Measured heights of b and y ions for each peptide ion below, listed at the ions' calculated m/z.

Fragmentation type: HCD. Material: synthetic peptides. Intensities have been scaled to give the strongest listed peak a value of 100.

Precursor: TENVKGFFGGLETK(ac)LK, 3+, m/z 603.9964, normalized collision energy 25
[147.113, 5%] y1
[231.098, 29%] b2
[260.197, 4%] y2
[330.700, 2%] y5 2+
[345.140, 5%] b3
[387.242, 9%] y6 2+
[388.701, 1%] b7 2+
[415.753, 3%] y7 2+
[430.302, 7%] y3
[444.209, 5%] b4
[444.263, 7%] y8 2+
[462.235, 2%] b8 2+
[490.745, 1%] b9 2+
[517.798, 7%] y9 2+
[519.256, 6%] b10 2+
[531.350, 31%] y4
[575.798, 4%] b11 2+
[640.320, 4%] b12 2+
[660.393, 62%] y5
[683.890, 14%] y12 2+
[733.424, 10%] y13 2+
[773.477, 9%] y6
[775.896, 1%] b14 2+
[776.394, 15%] b7
[790.446, 100%] y14 2+
[830.498, 15%] y7
[854.967, 9%] y15 2+
[887.520, 27%] y8
[923.462, 9%] b8
[980.484, 6%] b9
[1034.588, 4%] y9
[1037.505, 27%] b10
[1150.589, 4%] b11
[1238.678, 4%] y11

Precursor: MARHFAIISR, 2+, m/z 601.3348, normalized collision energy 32
[175.119, 100%] y1
[357.679, 25%] b6 2+
[359.186, 50%] b3
[414.221, 25%] b7 2+
[422.245, 25%] y7 2+
[559.356, 25%] y5
[706.425, 50%] y6
[827.435, 50%] b7
[843.484, 75%] y7

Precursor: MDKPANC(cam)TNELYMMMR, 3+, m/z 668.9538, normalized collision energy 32
[175.119, 14%] y1
[247.075, 6%] b2
[306.159, 8%] y2
[329.155, 1%] b6 2+
[366.156, 2%] y5 2+
[375.170, 4%] b3
[409.170, 1%] b7 2+
[437.200, 25%] y3
[516.716, 2%] b9 2+
[543.260, 4%] b5
[568.240, 49%] y4
[581.237, 7%] b10 2+
[657.302, 6%] b6
[731.304, 100%] y5
[815.846, 5%] y13 2+
[817.333, 3%] b7
[844.388, 37%] y6
[879.893, 3%] y14 2+
[918.381, 4%] b8
[937.407, 3%] y15 2+
[973.430, 17%] y7
[1032.424, 3%] b9
[1087.473, 18%] y8
[1161.466, 8%] b10
[1188.521, 5%] y9
[1274.550, 2%] b11
[1348.552, 1%] y10

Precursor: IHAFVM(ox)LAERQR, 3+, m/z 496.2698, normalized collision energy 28
[175.119, 2%] y1
[251.150, 31%] b2
[322.187, 6%] b3
[509.777, 3%] y8 2+
[583.311, 18%] y9 2+
[618.830, 100%] y10 2+
[687.359, 7%] y11 2+

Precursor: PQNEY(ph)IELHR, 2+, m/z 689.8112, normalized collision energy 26
[175.119, 32%] y1
[226.119, 72%] b2
[312.178, 20%] y2
[340.162, 19%] b3
[425.262, 24%] y3
[469.204, 16%] b4
[554.305, 20%] y4
[577.255, 23%] y8 2+
[641.285, 35%] y9 2+
[667.389, 16%] y5
[712.234, 13%] b5
[825.318, 14%] b6
[910.418, 27%] y6
[954.360, 11%] b7
[1039.461, 20%] y7
[1067.444, 11%] b8
[1153.504, 100%] y8
[1204.503, 12%] b9

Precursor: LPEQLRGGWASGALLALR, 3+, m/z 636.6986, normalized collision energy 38
[175.119, 44%] y1
[211.144, 9%] b2
[288.203, 9%] y2
[340.187, 1%] b3
[359.240, 32%] y3
[468.245, 2%] b4
[472.324, 53%] y4
[519.280, 2%] b9 2+
[585.408, 40%] y5
[656.445, 17%] y6
[662.344, 5%] b13 2+
[664.383, 9%] y13 2+
[713.467, 51%] y7
[720.925, 20%] y14 2+
[784.955, 67%] y15 2+
[800.499, 67%] y8
[849.476, 100%] y16 2+
[851.473, 2%] b8
[871.536, 27%] y9
[898.002, 96%] y17 2+
[1037.553, 3%] b9
[1057.615, 5%] y10
[1114.637, 6%] y11
[1171.658, 16%] y12
[1323.680, 5%] b13

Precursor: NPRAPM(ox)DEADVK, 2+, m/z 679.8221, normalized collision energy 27
[147.113, 24%] y1
[246.181, 82%] y2
[361.208, 6%] y3
[368.204, 6%] b3
[432.245, 8%] y4
[439.241, 6%] b4
[464.203, 4%] b8 2+
[557.235, 32%] b10 2+
[561.288, 22%] y5
[574.274, 8%] y10 2+
[606.769, 6%] b11 2+
[622.801, 6%] y11 2+
[683.329, 4%] b6
[798.356, 24%] b7
[920.403, 4%] y8
[927.399, 12%] b8
[991.440, 4%] y9
[998.436, 8%] b9
[1113.463, 100%] b10
[1212.531, 28%] b11

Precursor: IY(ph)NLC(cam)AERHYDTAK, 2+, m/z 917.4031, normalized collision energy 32
[147.113, 22%] y1
[218.150, 20%] y2
[319.198, 66%] y3
[357.121, 43%] b2
[434.225, 35%] y4
[471.164, 100%] b3
[550.733, 1%] b8 2+
[584.248, 28%] b4
[597.288, 27%] y5
[619.263, 18%] b9 2+
[625.783, 6%] y10 2+
[682.325, 9%] y11 2+
[700.794, 12%] b10 2+
[734.347, 18%] y6
[739.346, 37%] y12 2+
[744.279, 6%] b5
[758.308, 79%] b11 2+
[808.832, 34%] b12 2+
[815.316, 3%] b6
[844.350, 33%] b13 2+
[860.861, 26%] y13 2+
[890.448, 28%] y7
[1019.490, 15%] y8
[1090.528, 29%] y9
[1100.459, 21%] b8
[1237.518, 19%] b9
[1250.558, 40%] y10
[1363.642, 14%] y11
[1400.582, 12%] b10
[1477.685, 8%] y12
[1515.609, 30%] b11

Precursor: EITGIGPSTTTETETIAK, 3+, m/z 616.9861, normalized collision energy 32
[147.113, 68%] y1
[218.150, 100%] y2
[243.134, 82%] b2
[331.234, 32%] y3
[344.182, 9%] b3
[401.203, 43%] b4
[432.282, 66%] y4
[514.287, 20%] b5
[561.324, 31%] y5
[571.309, 17%] b6
[639.825, 18%] y12 2+
[662.372, 77%] y6
[668.336, 31%] y13 2+
[755.393, 22%] b8
[791.415, 60%] y7
[856.441, 11%] b9
[892.462, 78%] y8
[957.489, 43%] b10
[993.510, 51%] y9
[1058.536, 14%] b11
[1094.558, 15%] y10
[1181.590, 12%] y11
[1278.642, 9%] y12
[1335.664, 11%] y13